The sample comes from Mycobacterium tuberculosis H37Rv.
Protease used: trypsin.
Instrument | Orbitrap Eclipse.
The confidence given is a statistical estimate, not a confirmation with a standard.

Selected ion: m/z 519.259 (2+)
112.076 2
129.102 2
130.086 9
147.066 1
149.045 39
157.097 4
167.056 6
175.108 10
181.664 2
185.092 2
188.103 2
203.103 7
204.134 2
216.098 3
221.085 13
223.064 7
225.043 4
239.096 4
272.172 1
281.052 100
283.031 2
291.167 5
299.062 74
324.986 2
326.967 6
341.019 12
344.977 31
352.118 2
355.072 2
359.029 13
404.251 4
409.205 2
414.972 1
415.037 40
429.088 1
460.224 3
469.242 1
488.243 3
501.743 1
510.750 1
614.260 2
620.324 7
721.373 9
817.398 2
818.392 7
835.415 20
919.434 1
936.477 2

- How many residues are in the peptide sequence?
  10 amino acid residues.

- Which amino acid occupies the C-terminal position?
  Lysine, K.

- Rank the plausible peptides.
  TTNTTDLSGK, near certain, 99%

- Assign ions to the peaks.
  y1-H2O at 129.102, y1-NH3 at 130.086, a2 at 175.108, b2-H2O at 185.092, b2 at 203.103, y2 at 204.134, y3 at 291.167, y4 at 404.251, y8-H2O^2+ at 409.205, y9-NH3^2+ at 460.224, precursor-NH3^2+ at 510.750, y6 at 620.324, y7 at 721.373, y8-H2O at 817.398, y8-NH3 at 818.392, y8 at 835.415, y9-NH3 at 919.434

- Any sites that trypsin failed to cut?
  Missed sites: 0.

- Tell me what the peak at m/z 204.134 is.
  m/z 204.134 is y2: the last 2 residues (GK), charge 1+.

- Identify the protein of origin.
  Hydroxyacyl-CoA dehydrogenase ChsB1 (chsB1, O53547), residues 12 to 21.